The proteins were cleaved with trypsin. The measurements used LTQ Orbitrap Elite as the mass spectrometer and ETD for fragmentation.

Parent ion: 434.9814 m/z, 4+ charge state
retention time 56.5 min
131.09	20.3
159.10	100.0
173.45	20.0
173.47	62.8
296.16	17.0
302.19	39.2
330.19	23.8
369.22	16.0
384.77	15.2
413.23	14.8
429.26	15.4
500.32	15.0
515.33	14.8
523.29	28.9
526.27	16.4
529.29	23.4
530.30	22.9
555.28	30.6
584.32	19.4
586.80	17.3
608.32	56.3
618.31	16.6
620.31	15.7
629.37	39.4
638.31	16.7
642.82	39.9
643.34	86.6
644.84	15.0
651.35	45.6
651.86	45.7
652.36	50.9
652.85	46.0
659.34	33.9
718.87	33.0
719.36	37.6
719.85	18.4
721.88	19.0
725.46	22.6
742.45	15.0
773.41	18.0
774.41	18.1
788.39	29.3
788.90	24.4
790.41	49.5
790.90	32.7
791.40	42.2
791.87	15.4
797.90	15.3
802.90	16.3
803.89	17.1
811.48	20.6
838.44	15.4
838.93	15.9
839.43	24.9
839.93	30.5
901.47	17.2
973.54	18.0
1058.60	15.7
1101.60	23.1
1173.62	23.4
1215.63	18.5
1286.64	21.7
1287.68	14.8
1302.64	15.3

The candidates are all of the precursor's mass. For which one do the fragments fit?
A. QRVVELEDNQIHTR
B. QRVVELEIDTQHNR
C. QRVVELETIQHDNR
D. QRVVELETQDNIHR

Select D (QRVVELETQDNIHR).

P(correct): 99%
Peak identities: z1 159.10, z2 296.16, c2 302.19, c4 500.32, z4 523.29, z9²⁺ 555.28, c10²⁺ 608.32, c5 629.37, z5 638.31, z12²⁺ 718.87, c12²⁺ 721.88, c6 742.45, c13²⁺ 790.41, c10 1215.63